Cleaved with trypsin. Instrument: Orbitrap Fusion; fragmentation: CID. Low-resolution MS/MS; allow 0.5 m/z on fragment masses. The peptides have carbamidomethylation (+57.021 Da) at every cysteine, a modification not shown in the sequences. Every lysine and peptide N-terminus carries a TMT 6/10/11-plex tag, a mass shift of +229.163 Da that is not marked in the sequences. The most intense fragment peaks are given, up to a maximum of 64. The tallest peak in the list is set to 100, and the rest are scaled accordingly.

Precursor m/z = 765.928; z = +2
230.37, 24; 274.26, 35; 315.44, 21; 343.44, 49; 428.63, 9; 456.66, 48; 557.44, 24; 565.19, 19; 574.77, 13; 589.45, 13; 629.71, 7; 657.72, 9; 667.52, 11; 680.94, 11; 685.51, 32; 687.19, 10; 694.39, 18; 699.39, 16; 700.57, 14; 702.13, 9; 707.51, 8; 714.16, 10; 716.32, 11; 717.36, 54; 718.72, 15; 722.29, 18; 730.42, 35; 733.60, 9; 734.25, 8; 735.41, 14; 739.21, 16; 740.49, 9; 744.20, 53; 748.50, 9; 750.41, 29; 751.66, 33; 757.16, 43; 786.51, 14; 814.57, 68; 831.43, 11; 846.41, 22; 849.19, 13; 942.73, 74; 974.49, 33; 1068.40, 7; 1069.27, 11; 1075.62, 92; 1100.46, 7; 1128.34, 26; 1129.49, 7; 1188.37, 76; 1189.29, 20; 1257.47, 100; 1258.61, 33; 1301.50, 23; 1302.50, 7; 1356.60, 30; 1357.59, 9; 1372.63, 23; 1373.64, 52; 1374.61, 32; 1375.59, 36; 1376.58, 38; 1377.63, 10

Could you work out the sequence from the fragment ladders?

The precursor m/z of 765.928 at charge 2+ translates to a neutral mass of 1529.841 Da.

Beginning at water plus a proton (19.018), read the y ions from the C-terminus:
y2 274.26: +255.24 = a gap that may be R + V (this step gives no order)
y4 589.45: +315.19 = a gap that may be E + W (this step gives no order)
y5 717.36: +127.91 = Q
y6 846.41: +129.05 = E
y7 974.49: +128.08 = Q
y8 1075.62: +101.13 = T
y9 1188.37: +112.75 = L/I
Spacing between the final y ion and MH+: 342.48 = L/I with the terminal +229.16

b ions, from the N-terminus, starting at a proton (1.007):
b1 343.44: +342.43 = L/I with the terminal +229.16
b3 557.44: +214.00 = a gap that may be D + V, or L/I + T (this step gives no order)
b4 685.51: +128.07 = Q
b5 814.57: +129.06 = E
b6 942.73: +128.16 = Q
b ion 1356.60: +413.87 = a gap that may be G + K(+229.16) (this step gives no order)
What remains between the final b ion and the whole peptide (MH+, less water)? 156.24 = R

The complement of y 274.26 lies 99.00 from b 1356.60: V

These singly charged ions give only part of the sequence: LLTQEQ{315.19}VR. Leu and Ile weigh the same, so both are written L.

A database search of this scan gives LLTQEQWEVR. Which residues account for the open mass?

WE weighs 315.122, for the gap of 315.19.
Its calculated mass is 1529.840 Da, and the precursor gives 1529.841.

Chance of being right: 99%
Labelled peaks: {"274.26": "y2", "315.44": "a1", "343.44": "b1", "557.44": "b3", "589.45": "y4", "667.52": "b4-H2O", "685.51": "b4", "699.39": "y5-H2O", "717.36": "y5", "757.16": "p-H2O++", "786.51": "a5", "814.57": "b5", "846.41": "y6", "942.73": "b6", "974.49": "y7", "1075.62": "y8", "1188.37": "y9", "1189.29": "y9 13C", "1356.60": "b9", "1357.59": "b9 13C"}